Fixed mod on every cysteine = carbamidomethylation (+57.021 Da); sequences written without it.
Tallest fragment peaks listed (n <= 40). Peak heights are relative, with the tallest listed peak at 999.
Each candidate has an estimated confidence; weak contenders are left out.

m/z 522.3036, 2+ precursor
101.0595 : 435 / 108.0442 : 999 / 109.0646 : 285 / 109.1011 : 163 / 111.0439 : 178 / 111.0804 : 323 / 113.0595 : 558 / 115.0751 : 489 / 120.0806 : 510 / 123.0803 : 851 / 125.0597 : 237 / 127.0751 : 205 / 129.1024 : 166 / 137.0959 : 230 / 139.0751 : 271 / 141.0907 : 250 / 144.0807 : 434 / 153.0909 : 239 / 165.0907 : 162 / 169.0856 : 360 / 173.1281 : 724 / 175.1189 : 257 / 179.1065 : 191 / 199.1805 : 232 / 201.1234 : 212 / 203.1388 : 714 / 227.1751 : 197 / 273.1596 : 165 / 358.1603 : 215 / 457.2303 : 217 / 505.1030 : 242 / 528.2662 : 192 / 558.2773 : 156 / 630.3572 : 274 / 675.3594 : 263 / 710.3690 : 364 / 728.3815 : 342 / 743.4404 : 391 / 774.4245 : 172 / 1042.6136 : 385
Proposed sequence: SIDELVALLA
P(correct): 90%
Not ruled out: none close
Formula: C47H82N10O16
Theoretical neutral mass: 1042.5910 Da
Share of listed intensity explained: 19%
Observed mass: 1042.593 Da
Peak assignments:
173.1281,a2
201.1234,b2
203.1388,y2
558.2773,b5
710.3690,b7-H2O
728.3815,b7

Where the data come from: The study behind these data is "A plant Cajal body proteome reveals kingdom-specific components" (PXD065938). Sample organism: Nicotiana benthamiana. Formaldehyde-fixed leaves; FANS then FAPS of CoilinA-GFP particles, ultracentrifugation; or TurboID biotin labelling with streptavidin enrichment. SDS-PAGE in-gel digestion, C18 StageTips; nanoLC-MS/MS on Exploris 480 (top20 HCD) or Q Exactive HF (top7). Conditions of this sample: material: leaf nuclear fractions and isolated Cajal bodies; extract: fluorescence-activated sorted nuclei and particles, crosslink reversed; method: label-free, Orbitrap Exploris 480, top20 HCD; pooled peak list. The protease used was trypsin. Processing: isotope clusters collapsed and converted to charge 1; other peaks left as measured.